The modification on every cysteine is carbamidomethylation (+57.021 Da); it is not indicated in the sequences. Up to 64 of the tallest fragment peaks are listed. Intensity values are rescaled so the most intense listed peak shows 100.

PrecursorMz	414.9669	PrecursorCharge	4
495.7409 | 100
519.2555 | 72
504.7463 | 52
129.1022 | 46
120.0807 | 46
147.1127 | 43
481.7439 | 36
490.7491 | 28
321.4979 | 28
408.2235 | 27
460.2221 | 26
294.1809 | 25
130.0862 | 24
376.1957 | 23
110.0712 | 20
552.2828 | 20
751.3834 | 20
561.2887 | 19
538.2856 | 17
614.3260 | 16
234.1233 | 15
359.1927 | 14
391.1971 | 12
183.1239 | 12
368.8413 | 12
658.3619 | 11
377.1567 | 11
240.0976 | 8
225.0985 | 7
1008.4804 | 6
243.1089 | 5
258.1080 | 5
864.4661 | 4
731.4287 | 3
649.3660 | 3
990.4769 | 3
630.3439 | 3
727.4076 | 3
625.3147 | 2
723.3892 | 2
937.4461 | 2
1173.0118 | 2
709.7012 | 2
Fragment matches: 147.1127 (y1), 294.1809 (y2), 408.2235 (y3), 649.3660 (y5), 258.1080 (b2), 937.4461 (b7), 1008.4804 (b8), 504.7463 (b8 2+), 561.2887 (b9 2+), 625.3147 (b10 2+), 129.1022 (y1-H2O), 130.0862 (y1-NH3), 391.1971 (y3-NH3), 519.2555 (y4-NH3), 240.0976 (b2-H2O), 377.1567 (b3-H2O), 460.2221 (b7-H2O 2+), 990.4769 (b8-H2O), 495.7409 (b8-H2O 2+), 552.2828 (b9-H2O 2+), 243.1089 (int. QN), 110.0712 (imm H), 120.0807 (imm F)
Call: EQHKREEAIQNFK
Probability correct: 99%
PTMs: none; Calculated monoisotopic mass: 1655.8380 Da; Bond coverage: 7 of 12; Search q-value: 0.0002; Organism: Homo sapiens; Precursor neutral mass: 1655.838 Da

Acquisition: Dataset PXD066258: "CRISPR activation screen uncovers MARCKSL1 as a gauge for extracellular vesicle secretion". The sample was obtained from Homo sapiens. The protease used was trypsin. Fragmentation was done with HCD.